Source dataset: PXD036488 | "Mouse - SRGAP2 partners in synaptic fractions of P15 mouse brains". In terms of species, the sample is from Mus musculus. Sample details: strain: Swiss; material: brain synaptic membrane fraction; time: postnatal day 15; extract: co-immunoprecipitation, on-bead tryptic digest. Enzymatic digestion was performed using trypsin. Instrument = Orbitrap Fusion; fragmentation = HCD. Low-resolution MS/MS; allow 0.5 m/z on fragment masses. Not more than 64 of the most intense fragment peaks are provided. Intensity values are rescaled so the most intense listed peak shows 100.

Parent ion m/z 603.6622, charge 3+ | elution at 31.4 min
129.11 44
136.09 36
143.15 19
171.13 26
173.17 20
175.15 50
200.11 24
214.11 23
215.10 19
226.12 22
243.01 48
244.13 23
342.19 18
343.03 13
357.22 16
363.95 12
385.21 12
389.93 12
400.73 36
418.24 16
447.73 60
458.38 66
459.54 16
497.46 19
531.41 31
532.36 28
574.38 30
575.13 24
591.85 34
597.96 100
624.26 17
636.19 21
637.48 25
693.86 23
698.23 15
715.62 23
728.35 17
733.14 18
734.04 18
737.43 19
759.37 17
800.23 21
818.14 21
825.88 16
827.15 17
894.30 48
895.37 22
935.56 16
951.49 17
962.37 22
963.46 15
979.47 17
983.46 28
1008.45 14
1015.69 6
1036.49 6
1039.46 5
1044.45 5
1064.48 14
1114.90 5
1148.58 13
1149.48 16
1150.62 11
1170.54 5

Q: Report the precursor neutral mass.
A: Subtract 1.00728 from the m/z and multiply the result by 3: 1807.965 Da.

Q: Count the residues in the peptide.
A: Residues: 15.

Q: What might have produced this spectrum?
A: HERIENDVATILSRR 99%

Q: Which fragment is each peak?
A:
mz,ion
175.15,y1
418.24,y3
447.73,b7²⁺
458.38,y8²⁺
497.46,b8²⁺
531.41,y4
574.38,b10-H2O²⁺
597.96,precursor-H2O³⁺
637.48,y11²⁺
693.86,y12²⁺
818.14,b14²⁺
894.30,b7
895.37,b7 iso1
1036.49,a9
1064.48,b9

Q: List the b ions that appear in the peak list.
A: b7, b8, b9 and b14.

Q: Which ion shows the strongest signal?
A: Ion: precursor-H2O³⁺. m/z: 597.96. Corresponds to the whole peptide after loss of water.

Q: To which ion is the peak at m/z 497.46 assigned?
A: The ion observed at m/z 497.46 is b8²⁺. It represents the first 8 residues (HERIENDV), charge 2+.